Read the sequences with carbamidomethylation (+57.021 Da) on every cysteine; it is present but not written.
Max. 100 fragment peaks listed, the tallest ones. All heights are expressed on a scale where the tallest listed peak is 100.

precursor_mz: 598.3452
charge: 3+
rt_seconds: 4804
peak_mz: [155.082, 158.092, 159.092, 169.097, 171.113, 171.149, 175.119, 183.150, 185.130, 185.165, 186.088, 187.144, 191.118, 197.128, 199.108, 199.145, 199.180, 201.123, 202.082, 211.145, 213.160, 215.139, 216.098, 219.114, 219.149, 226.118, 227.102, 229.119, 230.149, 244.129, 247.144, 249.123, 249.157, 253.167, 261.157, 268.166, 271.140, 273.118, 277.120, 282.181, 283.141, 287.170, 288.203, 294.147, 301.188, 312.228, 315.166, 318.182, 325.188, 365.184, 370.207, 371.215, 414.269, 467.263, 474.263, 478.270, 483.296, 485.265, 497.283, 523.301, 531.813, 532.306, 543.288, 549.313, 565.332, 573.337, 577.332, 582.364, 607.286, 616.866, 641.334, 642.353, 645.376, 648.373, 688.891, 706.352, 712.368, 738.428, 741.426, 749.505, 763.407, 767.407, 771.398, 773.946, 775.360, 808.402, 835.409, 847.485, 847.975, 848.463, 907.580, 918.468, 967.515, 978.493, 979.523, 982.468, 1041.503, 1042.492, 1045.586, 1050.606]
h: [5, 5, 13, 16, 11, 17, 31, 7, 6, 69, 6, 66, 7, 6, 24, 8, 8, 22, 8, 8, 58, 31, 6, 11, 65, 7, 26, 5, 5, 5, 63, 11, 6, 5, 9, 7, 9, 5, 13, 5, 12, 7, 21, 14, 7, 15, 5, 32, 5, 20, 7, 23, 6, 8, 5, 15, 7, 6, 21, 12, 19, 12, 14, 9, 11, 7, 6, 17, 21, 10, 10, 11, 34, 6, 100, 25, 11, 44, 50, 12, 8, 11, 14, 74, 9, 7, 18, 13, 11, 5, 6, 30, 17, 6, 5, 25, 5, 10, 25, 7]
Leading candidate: VFAVSGGLPLAQRPPQR, near certain
Modifications: none
Precursor error: +1.7 ppm
Matched intensity: 36%
Cleavages seen: 9 of 16
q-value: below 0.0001
Peak annotations:
158.092,y1-NH3
175.119,y1
202.082,int. SGG
219.149,a2
226.118,int. VSG-H2O
244.129,int. VSG
247.144,b2
268.166,int. GLP
282.181,int. PLA
315.166,int. AVSG
318.182,b3
325.188,int. GGLP
497.283,y4
523.301,y9-NH3^2+
531.813,y9^2+
543.288,b6-H2O
616.866,y11^2+
645.376,y12^2+
688.891,y13^2+
738.428,y14^2+
773.946,y15^2+
847.485,y16^2+
1045.586,y9-NH3

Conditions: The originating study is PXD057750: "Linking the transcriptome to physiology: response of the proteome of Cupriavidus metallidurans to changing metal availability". Species sampled: Cupriavidus metallidurans CH34. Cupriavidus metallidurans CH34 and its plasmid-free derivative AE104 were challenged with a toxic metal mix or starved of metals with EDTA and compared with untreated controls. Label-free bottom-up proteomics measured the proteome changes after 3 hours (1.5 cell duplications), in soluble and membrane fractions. Recorded for this sample: medium: Tris-buffered mineral salt medium with sodium gluconate. Enzyme used for proteolysis: trypsin. Data were collected with HCD fragmentation on Orbitrap Exploris 480.